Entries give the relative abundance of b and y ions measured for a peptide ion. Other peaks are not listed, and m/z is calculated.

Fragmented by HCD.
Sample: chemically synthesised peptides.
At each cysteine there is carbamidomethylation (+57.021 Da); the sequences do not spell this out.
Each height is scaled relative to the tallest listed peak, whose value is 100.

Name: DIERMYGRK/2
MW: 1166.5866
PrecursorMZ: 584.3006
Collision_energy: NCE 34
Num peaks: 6
147.1128 100 y1
229.1183 28 b2
511.2478 5 b8++
526.7871 60 y8++
939.4829 9 y7
1021.4884 9 b8

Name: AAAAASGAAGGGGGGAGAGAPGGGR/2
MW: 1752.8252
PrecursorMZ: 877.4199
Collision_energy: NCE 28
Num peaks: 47
143.0815 2 b2
175.1190 2 y1
214.1186 14 b3
232.1404 3 y2
285.1557 25 b4
289.1619 3 y3
346.1833 4 y4
356.1928 17 b5
443.2361 100 y5
500.2463 21 b7
514.2732 10 y6
556.7632 1 y16++
571.2834 50 b8
571.2947 50 y7
592.2818 3 y17++
627.8004 1 y18++
642.3206 23 b9
642.3318 23 y8
656.3110 3 y19++
699.3420 25 b10
699.3533 25 y9
699.8271 9 y20++
735.3456 8 y21++
756.3635 4 b11
770.3904 5 y10
770.8642 4 y22++
806.3828 4 y23++
813.3849 3 b12
827.4119 7 y11
870.4064 3 b13
884.4333 9 y12
927.4279 2 b14
941.4548 13 y13
984.4493 4 b15
998.4763 17 y14
1055.4865 27 b16
1055.4977 27 y15
1112.5079 70 b17
1112.5192 70 y16
1183.5450 49 b18
1183.5563 49 y17
1240.5665 4 b19
1254.5934 13 y18
1311.6036 40 b20
1311.6149 40 y19
1398.6469 27 y20
1469.6840 9 y21

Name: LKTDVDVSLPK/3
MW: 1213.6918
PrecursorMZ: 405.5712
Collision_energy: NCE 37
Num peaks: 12
147.1128 19 y1
229.6341 4 b4++
242.1863 9 b2
244.1656 100 y2
343.2340 4 b3
357.2496 6 y3
444.2816 14 y4
458.2609 10 b4
543.3501 4 y5
557.3293 2 b5
658.3770 3 y6
672.3563 6 b6

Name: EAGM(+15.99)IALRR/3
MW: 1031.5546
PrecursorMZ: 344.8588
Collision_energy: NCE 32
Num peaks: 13
166.1137 1 y2++
175.1190 56 y1
201.0870 1 b2
222.6557 8 y3++
258.1743 61 y4++
314.7163 100 y5++
331.2201 4 y2
388.2340 18 y6++
416.7447 63 y7++
444.3041 9 y3
452.2633 7 y8++
515.3412 17 y4
628.4253 6 y5

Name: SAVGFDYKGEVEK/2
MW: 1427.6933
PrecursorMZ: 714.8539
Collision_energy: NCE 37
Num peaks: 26
147.1128 45 y1
159.0764 100 b2
258.1448 68 b3
276.1554 28 y2
315.1663 29 b4
345.1951 1 y6++
375.2238 24 y3
426.7267 12 y7++
462.2347 3 b5
484.2402 10 y8++
504.2664 10 y4
557.7744 14 y9++
561.2878 97 y5
586.2852 39 y10++
635.8193 19 y11++
689.3828 46 y6
740.3250 10 b7
852.4462 55 y7
868.4199 8 b8
925.4414 4 b9
967.4731 48 y8
1054.4840 8 b10
1114.5415 16 y9
1153.5524 9 b11
1171.5630 65 y10
1270.6313 9 y11

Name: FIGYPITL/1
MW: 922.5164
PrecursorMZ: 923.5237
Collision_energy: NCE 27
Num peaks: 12
233.1496 8 y2
261.1598 9 b2
318.1812 14 b3
346.2336 1 y3
443.2864 100 y4
481.2445 7 b4
578.2973 6 b5
606.3497 6 y5
663.3712 9 y6
691.3813 10 b6
776.4553 1 y7
792.4291 5 b7

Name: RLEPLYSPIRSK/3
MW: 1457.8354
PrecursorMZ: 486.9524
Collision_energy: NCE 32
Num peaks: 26
147.1128 1 y1
200.1212 1 b3++
234.1448 1 y2
248.6475 1 b4++
252.1686 1 y4++
270.1924 5 b2
300.6950 30 y5++
305.1896 1 b5++
344.2110 12 y6++
386.7213 1 b6++
390.2459 5 y3
399.2350 52 b3
425.7427 2 y7++
430.2372 1 b7++
496.2878 34 b4
503.3300 12 y4
530.8111 1 y9++
600.3828 81 y5
609.3719 100 b5
613.3562 1 b10++
656.8723 1 b11++
687.4148 56 y6
772.4352 25 b6
850.4781 28 y7
859.4672 5 b7
963.5622 2 y8

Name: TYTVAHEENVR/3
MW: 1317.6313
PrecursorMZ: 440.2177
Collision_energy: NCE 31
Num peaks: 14
175.1190 36 y1
259.1401 3 y4++
265.1183 18 b2
274.1874 5 y2
388.2303 10 y3
392.1908 100 y6++
427.7094 93 y7++
477.2436 27 y8++
517.2729 26 y4
527.7675 65 y9++
609.2991 13 y10++
646.3155 59 y5
783.3744 38 y6
854.4115 48 y7

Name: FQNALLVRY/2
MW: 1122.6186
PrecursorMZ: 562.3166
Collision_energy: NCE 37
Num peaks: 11
182.0812 3 y1
276.1343 27 b2
338.1823 12 y2
390.1772 7 b3
437.2507 13 y3
461.2143 3 b4
550.3348 33 y4
663.4188 34 y5
734.4559 28 y6
848.4988 100 y7
976.5574 7 y8

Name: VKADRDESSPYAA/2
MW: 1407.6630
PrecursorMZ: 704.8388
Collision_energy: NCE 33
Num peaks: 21
161.0921 36 y2
228.1707 12 b2
299.2078 4 b3
324.1554 8 y3
343.1850 2 b6++
414.2347 3 b4
421.2082 54 y4
494.7383 37 b9++
508.2402 6 y5
543.2647 98 b10++
624.7964 83 b11++
655.3046 5 y12++
660.3149 67 b12++
685.3628 7 b6
814.4053 16 b7
901.4374 14 b8
988.4694 100 b9
995.4429 4 y9
1110.4698 8 y10
1181.5070 46 y11
1248.5854 32 b11

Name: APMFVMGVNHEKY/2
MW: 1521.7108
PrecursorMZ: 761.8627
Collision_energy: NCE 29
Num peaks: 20
169.0972 66 b2
182.0812 37 y1
300.1376 38 b3
310.1761 46 y2
447.2061 49 b4
546.2745 39 b5
576.2776 33 y4
612.2975 18 y10++
671.3257 66 b12++
677.3149 26 b6
690.3206 29 y5
726.3441 53 y12++
833.4048 12 b8
846.4105 85 y7
977.4509 100 y8
1076.5193 76 y9
1084.5067 23 b10
1213.5493 21 b11
1223.5878 76 y10
1354.6283 35 y11

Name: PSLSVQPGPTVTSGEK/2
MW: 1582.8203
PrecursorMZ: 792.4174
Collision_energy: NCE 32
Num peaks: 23
147.1128 1 y1
185.0921 11 b2
276.1554 1 y2
298.1761 10 b3
333.1768 2 y3
385.2082 14 b4
420.2089 5 y4
484.2766 5 b5
486.7535 1 y10++
521.2566 12 y5
612.3351 9 b6
620.3250 4 y6
709.3879 1 b7
721.3727 1 y7
766.4094 1 b8
818.4254 8 y8
875.4469 11 y9
972.4996 100 y10
1100.5582 6 y11
1199.6266 5 y12
1286.6587 8 y13
1399.7427 2 y14
1486.7748 2 y15

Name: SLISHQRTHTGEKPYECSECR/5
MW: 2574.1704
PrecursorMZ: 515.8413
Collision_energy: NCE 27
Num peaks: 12
175.1190 22 y1
201.1234 100 b2
335.1496 43 y2
356.1311 19 y5++
464.1922 19 y3
550.7104 18 y8++
551.2242 48 y4
622.3149 33 b16+++
679.9670 28 y16+++
711.2549 24 y5
725.6533 47 y17+++
754.6640 18 y18+++